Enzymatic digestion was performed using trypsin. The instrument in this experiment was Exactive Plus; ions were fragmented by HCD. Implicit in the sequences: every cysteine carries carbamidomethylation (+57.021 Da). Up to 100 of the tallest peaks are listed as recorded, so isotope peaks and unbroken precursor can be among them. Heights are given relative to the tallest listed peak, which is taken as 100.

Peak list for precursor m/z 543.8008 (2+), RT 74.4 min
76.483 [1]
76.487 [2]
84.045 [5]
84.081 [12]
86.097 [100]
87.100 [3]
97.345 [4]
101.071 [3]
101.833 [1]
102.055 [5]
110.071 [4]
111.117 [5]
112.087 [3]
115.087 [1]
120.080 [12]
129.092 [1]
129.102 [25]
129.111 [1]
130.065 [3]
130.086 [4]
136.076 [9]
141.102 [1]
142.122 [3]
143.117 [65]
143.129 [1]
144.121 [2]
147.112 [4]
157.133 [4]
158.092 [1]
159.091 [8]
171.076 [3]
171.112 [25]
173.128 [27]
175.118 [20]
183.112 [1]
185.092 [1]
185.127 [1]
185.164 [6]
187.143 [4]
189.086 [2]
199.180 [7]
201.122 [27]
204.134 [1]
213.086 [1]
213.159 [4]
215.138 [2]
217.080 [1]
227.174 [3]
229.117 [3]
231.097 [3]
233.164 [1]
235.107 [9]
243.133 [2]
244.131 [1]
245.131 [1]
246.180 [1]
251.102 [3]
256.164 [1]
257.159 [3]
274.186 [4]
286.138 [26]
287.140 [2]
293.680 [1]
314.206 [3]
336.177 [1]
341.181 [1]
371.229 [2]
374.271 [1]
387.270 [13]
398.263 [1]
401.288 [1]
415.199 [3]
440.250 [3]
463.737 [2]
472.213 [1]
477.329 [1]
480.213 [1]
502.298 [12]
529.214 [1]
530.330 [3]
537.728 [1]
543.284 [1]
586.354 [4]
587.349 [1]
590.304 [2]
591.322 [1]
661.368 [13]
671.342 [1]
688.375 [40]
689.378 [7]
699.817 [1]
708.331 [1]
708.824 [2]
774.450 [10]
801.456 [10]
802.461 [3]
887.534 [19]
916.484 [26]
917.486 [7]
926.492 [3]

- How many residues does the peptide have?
  Residues: 9.

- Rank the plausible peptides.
  GIDIWDIVR [confident, 99%]

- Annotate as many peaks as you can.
  86.097	immonium L/I
87.100	immonium L/I isotope
112.087	immonium R-NH3
129.111	immonium R
143.117	a2
144.121	a2 isotope
158.092	y1-NH3
159.091	immonium W
171.112	b2
175.118	y1
185.164	internal IV-CO
213.159	internal IV
229.117	internal ID
257.159	y2-NH3
274.186	y2
286.138	b3
287.140	b3 isotope
336.177	y5-NH3++
387.270	y3
415.199	internal DIW
502.298	y4
671.342	y5-NH3
688.375	y5
689.378	y5 isotope
801.456	y6
802.461	y6 isotope
916.484	y7
917.486	y7 isotope
Probably mixed in: TVLIMELIR/2 at m/z 544.33, with b2 201.122, b3 314.206, y3 401.288, y4 530.330, y5 661.368, y6 774.450, y7 887.534